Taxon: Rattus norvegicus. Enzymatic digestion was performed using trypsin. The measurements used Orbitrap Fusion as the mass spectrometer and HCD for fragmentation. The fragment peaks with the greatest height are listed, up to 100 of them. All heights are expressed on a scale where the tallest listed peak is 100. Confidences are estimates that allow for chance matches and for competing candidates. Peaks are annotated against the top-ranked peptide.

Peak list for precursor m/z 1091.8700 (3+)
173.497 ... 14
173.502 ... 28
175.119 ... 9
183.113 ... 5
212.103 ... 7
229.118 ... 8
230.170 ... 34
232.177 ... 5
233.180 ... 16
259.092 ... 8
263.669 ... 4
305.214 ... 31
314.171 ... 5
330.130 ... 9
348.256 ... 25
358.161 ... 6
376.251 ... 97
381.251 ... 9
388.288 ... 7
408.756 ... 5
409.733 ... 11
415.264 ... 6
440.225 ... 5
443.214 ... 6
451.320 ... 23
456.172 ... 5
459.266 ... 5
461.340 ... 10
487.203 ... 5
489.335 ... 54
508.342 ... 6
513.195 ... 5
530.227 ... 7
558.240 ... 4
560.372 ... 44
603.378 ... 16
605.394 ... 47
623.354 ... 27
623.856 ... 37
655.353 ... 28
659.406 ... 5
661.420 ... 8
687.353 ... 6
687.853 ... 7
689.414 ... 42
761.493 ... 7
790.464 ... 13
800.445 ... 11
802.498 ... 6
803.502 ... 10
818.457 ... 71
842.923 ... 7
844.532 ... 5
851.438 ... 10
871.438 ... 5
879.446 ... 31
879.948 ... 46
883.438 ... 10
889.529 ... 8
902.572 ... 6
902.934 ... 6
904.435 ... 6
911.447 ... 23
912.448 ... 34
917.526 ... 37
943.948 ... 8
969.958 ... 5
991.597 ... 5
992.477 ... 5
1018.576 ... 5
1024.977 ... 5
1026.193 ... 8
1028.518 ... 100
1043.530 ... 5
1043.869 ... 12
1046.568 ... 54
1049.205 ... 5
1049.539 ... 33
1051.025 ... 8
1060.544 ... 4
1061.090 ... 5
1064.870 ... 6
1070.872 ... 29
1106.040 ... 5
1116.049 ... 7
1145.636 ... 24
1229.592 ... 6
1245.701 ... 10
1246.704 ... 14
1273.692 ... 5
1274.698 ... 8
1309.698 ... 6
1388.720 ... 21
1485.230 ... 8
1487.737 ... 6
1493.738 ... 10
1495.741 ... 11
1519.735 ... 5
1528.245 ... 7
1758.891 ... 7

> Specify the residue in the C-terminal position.
That is lysine (K).

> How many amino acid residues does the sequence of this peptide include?
24 residues long.

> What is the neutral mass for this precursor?
Using (m/z − 1.00728) × 3, the mass is 3272.588 Da.

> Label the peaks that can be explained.
305.214 (cleaved tag) | 314.171 (int. LAE) | 330.130 (int. AEE) | 348.256 (a1) | 358.161 (int. EEV) | 376.251 (b1) | 381.251 (y4²⁺) | 443.214 (int. LAEE) | 451.320 (y1) | 456.172 (int. PNED) | 461.340 (a2) | 487.203 (int. EEVE) | 489.335 (b2) | 508.342 (y2) | 513.195 (int. PNEDG) | 560.372 (b3) | 605.394 (y3) | 655.353 (y9-CH4SO²⁺) | 661.420 (a4) | 687.353 (y9²⁺) | 687.853 (y9²⁺ M+1) | 689.414 (b4) | 761.493 (y4) | 790.464 (a5) | 800.445 (b5-H2O) | 818.457 (b5) | 844.532 (y5-CH4SO) | 889.529 (a6) | 917.526 (b6) | 991.597 (y6-CH4SO) | 1018.576 (a7) | 1046.568 (b7) | 1145.636 (b8) | 1245.701 (a9) | 1246.704 (a9 M+1) | 1273.692 (b9) | 1309.698 (y9-CH4SO) | 1388.720 (b10)

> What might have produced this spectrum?
[+304.2071]-ALAEEVEVQDGPNEDGNM[+15.9949]FM[+15.9949]RPGK[+304.2071] (99%)

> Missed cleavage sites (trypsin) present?
There are none.

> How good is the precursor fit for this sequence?
The theoretical m/z is 1091.8719, which gives an error of -1.7 ppm.

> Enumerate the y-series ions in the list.
y1, y2, y3, y4 and y9.